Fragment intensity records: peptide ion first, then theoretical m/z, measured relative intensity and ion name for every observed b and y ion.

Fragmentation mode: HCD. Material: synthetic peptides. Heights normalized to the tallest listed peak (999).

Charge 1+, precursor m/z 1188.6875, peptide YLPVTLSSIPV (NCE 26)
<peaks>
215.139=114 "y2"
473.276=200 "b4"
502.287=86 "y5"
574.324=257 "b5"
615.371=86 "y6"
687.408=742 "b6"
774.440=514 "b7"
861.472=714 "b8"
912.540=171 "y9"
974.556=999 "b9"
</peaks>

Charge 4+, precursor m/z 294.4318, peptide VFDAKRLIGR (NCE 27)
<peaks>
175.119=20 "y1"
232.140=50 "y2"
271.852=110 "y7^3"
307.708=60 "y5^2"
310.194=30 "y8^3"
345.224=30 "y3"
359.217=150 "y9^3"
371.756=160 "y6^2"
407.275=599 "y7^2"
458.309=50 "y4"
464.788=999 "y8^2"
</peaks>

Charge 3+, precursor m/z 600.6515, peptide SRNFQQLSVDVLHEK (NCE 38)
<peaks>
147.113=120 "y1"
207.111=20 "y3^2"
244.140=100 "b2"
253.130=60 "b4^2"
276.155=160 "y2"
317.159=400 "b5^2"
358.183=300 "b3"
381.188=160 "b6^2"
413.214=899 "y3"
420.235=30 "y7^2"
437.730=40 "b7^2"
463.751=20 "y8^2"
481.246=20 "b8^2"
505.252=529 "b4"
526.298=370 "y4"
588.294=20 "b10^2"
625.367=270 "y5"
633.310=999 "b5"
740.394=500 "y6"
761.369=879 "b6"
839.462=210 "y7"
874.453=100 "b7"
926.494=500 "y8"
961.485=80 "b8"
1039.578=110 "y9"
1175.580=50 "b10"
1387.733=10 "b12"
</peaks>

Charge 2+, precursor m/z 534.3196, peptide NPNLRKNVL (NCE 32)
<peaks>
132.102=60 "y1"
212.103=130 "b2"
231.170=90 "y2"
326.146=30 "b3"
362.217=70 "b6^2"
419.238=160 "b7^2"
428.772=140 "y7^2"
468.772=290 "b8^2"
473.308=40 "y4"
477.298=999 "y8^2"
595.331=20 "b5"
629.409=110 "y5"
723.426=110 "b6"
742.493=190 "y6"
837.469=70 "b7"
856.536=270 "y7"
953.589=90 "y8"
</peaks>

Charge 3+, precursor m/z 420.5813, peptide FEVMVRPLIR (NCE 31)
<peaks>
175.119=150 "y1"
277.118=130 "b2"
288.203=10 "y2"
327.724=20 "y5^2"
376.187=10 "b3"
377.258=50 "y6^2"
442.779=220 "y7^2"
492.313=999 "y8^2"
498.340=80 "y4"
556.834=619 "y9^2"
</peaks>

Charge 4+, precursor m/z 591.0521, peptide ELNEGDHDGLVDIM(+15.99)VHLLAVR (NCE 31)
<peaks>
175.119=230 "y1"
243.134=220 "b2"
345.224=110 "y3"
354.729=230 "y6^2"
458.309=420 "y4"
477.781=310 "y8^2"
534.323=659 "y9^2"
568.647=220 "y15^3"
571.393=440 "y5"
591.837=999 "y10^2"
606.989=70 "y16^3"
625.996=569 "y17^3"
641.371=470 "y11^2"
669.011=220 "y18^3"
707.025=869 "y19^3"
708.452=599 "y6"
783.937=100 "y14^2"
807.520=340 "y7"
954.555=90 "y8"
</peaks>

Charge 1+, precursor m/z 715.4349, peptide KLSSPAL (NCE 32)
<peaks>
203.139=40 "y2"
242.186=80 "b2"
300.192=999 "y3"
329.218=130 "b3"
387.224=240 "y4"
416.250=480 "b4"
474.256=50 "y5"
513.303=40 "b5"
584.340=130 "b6"
587.340=50 "y6"
</peaks>

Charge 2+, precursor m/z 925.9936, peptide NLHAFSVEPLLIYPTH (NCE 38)
<peaks>
156.077=999 "y1"
228.134=10 "b2"
257.124=290 "y2"
354.177=669 "y3"
365.193=589 "b3"
436.230=310 "b4"
449.725=20 "b8^2"
498.251=50 "b9^2"
517.241=220 "y4"
583.299=110 "b5"
630.325=20 "y5"
670.331=60 "b6"
769.399=40 "b7"
898.442=130 "b8"
953.545=20 "y8"
995.495=20 "b9"
1108.579=50 "b10"
1221.663=20 "b11"
</peaks>

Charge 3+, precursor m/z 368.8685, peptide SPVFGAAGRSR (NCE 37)
<peaks>
175.119=230 "y1"
185.092=250 "b2"
262.151=90 "y2"
273.659=60 "y5^2"
284.160=40 "b3"
309.178=80 "y6^2"
337.688=420 "y7^2"
411.222=999 "y8^2"
418.252=10 "y3"
460.757=310 "y9^2"
475.274=60 "y4"
509.283=10 "y10^2"
546.311=60 "y5"
617.348=40 "y6"
674.369=230 "y7"
821.438=50 "y8"
</peaks>

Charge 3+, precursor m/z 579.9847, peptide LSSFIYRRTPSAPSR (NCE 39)
<peaks>
175.119=999 "y1"
201.123=363 "b2"
262.151=61 "y2"
288.155=61 "b3"
307.666=61 "y6^2"
359.204=272 "y3"
430.241=151 "y4"
435.224=91 "b4"
436.241=151 "y8^2"
512.290=151 "b8^2"
517.273=121 "y5"
562.814=30 "b9^2"
595.823=61 "y10^2"
614.326=696 "y6"
652.365=61 "y11^2"
654.857=91 "b11^2"
690.375=151 "b12^2"
715.373=272 "y7"
725.899=91 "y12^2"
738.902=182 "b13^2"
769.415=182 "y13^2"
782.418=394 "b14^2"
812.931=151 "y14^2"
</peaks>

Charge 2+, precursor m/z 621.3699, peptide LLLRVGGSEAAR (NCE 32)
<peaks>
175.119=999 "y1"
227.175=649 "b2"
246.156=50 "y2"
317.193=709 "y3"
340.259=70 "b3"
451.744=60 "y9^2"
463.277=140 "b9^2"
496.361=310 "b4"
498.795=90 "b10^2"
508.286=140 "y10^2"
564.828=100 "y11^2"
590.289=160 "y6"
595.429=60 "b5"
647.311=929 "y7"
652.450=50 "b6"
746.379=909 "y8"
796.504=80 "b8"
925.547=669 "b9"
996.584=440 "b10"
1067.621=490 "b11"
</peaks>

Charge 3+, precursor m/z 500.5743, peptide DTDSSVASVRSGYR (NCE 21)
<peaks>
217.082=160 "b2"
332.109=30 "b3"
412.722=30 "y7^2"
419.141=20 "b4"
448.241=110 "y8^2"
497.775=150 "y9^2"
541.291=220 "y10^2"
584.807=390 "y11^2"
642.321=999 "y12^2"
</peaks>

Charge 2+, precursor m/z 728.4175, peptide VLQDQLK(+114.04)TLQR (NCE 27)
<peaks>
175.119=350 "y1"
213.160=350 "b2"
303.178=270 "y2"
341.218=240 "b3"
416.262=260 "y3"
456.245=200 "b4"
500.799=60 "y7^2"
517.309=829 "y4"
558.312=90 "y8^2"
584.304=150 "b5"
622.341=669 "y9^2"
678.883=500 "y10^2"
697.388=190 "b6"
759.447=929 "y5"
872.531=619 "y6"
939.526=220 "b7"
1000.590=380 "y7"
1040.573=60 "b8"
1115.617=999 "y8"
1153.658=60 "b9"
1243.675=609 "y9"
1281.716=80 "b10"
</peaks>